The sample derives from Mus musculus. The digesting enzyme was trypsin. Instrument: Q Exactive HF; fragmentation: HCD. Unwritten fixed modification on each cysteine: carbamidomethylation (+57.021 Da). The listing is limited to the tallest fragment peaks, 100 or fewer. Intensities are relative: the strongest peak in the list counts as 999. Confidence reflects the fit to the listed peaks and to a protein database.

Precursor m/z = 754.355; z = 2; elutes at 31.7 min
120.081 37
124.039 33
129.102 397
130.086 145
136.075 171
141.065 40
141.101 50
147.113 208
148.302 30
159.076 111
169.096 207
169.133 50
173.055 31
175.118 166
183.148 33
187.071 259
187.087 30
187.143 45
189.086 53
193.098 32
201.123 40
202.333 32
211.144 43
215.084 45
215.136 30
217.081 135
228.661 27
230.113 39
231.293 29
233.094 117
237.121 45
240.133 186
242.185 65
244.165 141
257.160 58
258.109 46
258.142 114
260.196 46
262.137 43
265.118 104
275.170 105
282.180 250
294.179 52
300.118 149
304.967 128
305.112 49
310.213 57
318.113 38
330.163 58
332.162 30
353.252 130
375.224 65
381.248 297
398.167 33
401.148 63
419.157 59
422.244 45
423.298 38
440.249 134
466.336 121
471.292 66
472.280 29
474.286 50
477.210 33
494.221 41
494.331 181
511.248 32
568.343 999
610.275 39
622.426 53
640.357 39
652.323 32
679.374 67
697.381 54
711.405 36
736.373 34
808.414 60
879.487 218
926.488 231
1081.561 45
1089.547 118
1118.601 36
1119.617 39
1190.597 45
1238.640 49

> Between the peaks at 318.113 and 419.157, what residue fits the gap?
The observed gap, 101.044, agrees with the residue mass of threonine (T), 101.048.

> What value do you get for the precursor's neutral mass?
1506.695 Da, obtained as 2 × (m/z − 1.00728).

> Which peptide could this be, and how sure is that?
GEMTYTQEPPVQK (confidence 99%)

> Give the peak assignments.
129.102 [y(1)-H2O], 130.086 [y(1)-NH3], 136.075 [Imm-Y], 147.113 [y(1)], 159.076 [a(2)], 187.071 [b(2)], 257.160 [y(2)-H2O], 258.142 [y(2)-NH3], 275.170 [y(2)], 294.179 [int. PPV], 318.113 [b(3)], 401.148 [b(4)-H2O], 419.157 [b(4)], 471.292 [y(4)], 494.221 [int. TYTQ], 568.343 [y(5)], 652.323 [y(11)-H2O 2+], 679.374 [y(6)-H2O], 697.381 [y(6)], 808.414 [y(7)-NH3], 926.488 [y(8)], 1089.547 [y(9)], 1190.597 [y(10)]

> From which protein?
Oxysterol-binding protein-related protein 3 (Osbpl3, Q9DBS9), residues 42 to 54; it is shared, with other genes numbering 1.